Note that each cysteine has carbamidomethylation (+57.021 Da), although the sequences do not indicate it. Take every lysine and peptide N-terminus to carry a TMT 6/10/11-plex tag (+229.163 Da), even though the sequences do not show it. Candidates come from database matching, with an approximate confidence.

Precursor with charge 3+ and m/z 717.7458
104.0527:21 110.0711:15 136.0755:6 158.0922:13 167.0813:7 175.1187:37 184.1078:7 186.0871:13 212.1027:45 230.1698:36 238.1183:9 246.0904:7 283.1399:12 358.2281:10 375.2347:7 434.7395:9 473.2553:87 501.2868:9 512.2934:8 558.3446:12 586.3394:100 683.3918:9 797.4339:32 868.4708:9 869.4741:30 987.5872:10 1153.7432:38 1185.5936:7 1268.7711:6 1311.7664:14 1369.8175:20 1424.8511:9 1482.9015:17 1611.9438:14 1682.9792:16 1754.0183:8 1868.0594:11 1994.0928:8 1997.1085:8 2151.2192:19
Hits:
* GVDKEPLNLFYIER [0.90]
PTMs: only the fixed ones
Calculated monoisotopic mass: 2150.2141 Da
Precursor error: +0.7 ppm
Matched intensity: 20%
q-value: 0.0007
Species: Homo sapiens
Neutral mass: 2150.216 Da
Stretches of unproven order: G1-D3, K4-E5, P6-N8, F10-E13
Marked peaks: 175.1187 y1, 501.2868 b3, 987.5872 b5, 1311.7664 b8, 1424.8511 b9, 158.0922 y1-NH3, 2151.2192 prec, 136.0755 immonium Y, 230.1698 whole tag

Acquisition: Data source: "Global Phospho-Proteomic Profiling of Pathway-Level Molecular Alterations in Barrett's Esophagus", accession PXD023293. The sample was prepared from Homo sapiens. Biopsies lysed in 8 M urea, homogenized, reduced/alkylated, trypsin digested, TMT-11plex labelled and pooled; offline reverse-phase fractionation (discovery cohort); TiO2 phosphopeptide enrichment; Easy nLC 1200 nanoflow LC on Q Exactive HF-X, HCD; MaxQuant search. Experimental condition: material: esophageal biopsy; multiplexed: Barrett's esophagus, paired adjacent normal and non-Barrett's control biopsies. Digestion of the proteins employed trypsin. The instrument was Q Exactive HF-X. These are deconvoluted peaks, so an ion of higher charge, the precursor included, can appear at its 1+ m/z.